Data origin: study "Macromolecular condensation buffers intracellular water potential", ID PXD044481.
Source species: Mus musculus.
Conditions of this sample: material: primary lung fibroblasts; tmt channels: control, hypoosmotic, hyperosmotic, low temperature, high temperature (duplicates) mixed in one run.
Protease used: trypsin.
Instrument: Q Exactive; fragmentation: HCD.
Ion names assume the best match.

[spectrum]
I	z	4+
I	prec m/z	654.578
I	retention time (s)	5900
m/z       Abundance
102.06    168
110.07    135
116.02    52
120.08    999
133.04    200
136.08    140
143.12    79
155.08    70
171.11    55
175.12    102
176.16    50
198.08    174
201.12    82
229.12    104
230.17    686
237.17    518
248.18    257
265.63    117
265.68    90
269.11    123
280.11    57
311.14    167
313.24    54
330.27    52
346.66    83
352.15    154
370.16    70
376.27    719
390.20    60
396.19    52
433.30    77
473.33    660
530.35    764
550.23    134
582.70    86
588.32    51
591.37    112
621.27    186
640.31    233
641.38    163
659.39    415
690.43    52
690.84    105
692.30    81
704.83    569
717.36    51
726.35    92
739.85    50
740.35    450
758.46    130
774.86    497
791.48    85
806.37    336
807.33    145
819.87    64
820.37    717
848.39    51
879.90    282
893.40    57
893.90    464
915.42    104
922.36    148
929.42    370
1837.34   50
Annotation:
| m/z | ion |
|---|---|
| 376.27 | y1+ |
| 473.33 | y2+ |
| 237.17 | y2++ |
| 530.35 | y3+ |
| 265.68 | y3++ |
| 659.39 | y4+ |
| 758.46 | y5+ |
| 390.20 | b1+ |
| 550.23 | b2+ |
| 621.27 | b3+ |
| 692.30 | b4+ |
| 807.33 | b5+ |
| 922.36 | b6+ |
| 640.31 | b7++ |
| 704.83 | b8++ |
| 740.35 | b9++ |
| 820.37 | b10++ |
| 893.90 | b11++ |
| 929.42 | b12++ |
| 641.38 | y4-H2O+ |
| 143.12 | int AV-CO |
| 155.08 | int GP |
| 171.11 | int AV |
| 201.12 | int VE-CO |
| 229.12 | int VE |
| 588.32 | int DDK(+229.16) |
| 717.36 | int DDK(+229.16)E |
| 102.06 | imm(E) |
| 120.08 | imm(F) |
| 133.04 | imm(C(cam)) |
| 230.17 | cleaved tag |
Top hit: (+229.16)-C(+57.02)C(+57.02)AADDK(+229.16)EAC(+57.02)FAVEGPK(+229.16) (prob. 99%)
PTMs: a TMT 6/10/11-plex tag on the N-terminus, carbamidomethylation on C1, carbamidomethylation on C2, a TMT 6/10/11-plex tag on K7, carbamidomethylation on C10 and a TMT 6/10/11-plex tag on K17
Chemical formula: C102[13C]12H182N25[15N]3O35S3
Calculated monoisotopic mass: 2614.2798 Da
Backbone bonds with an ion: 16 of 16
Organism: Bos taurus
Precursor neutral mass: 2614.283 Da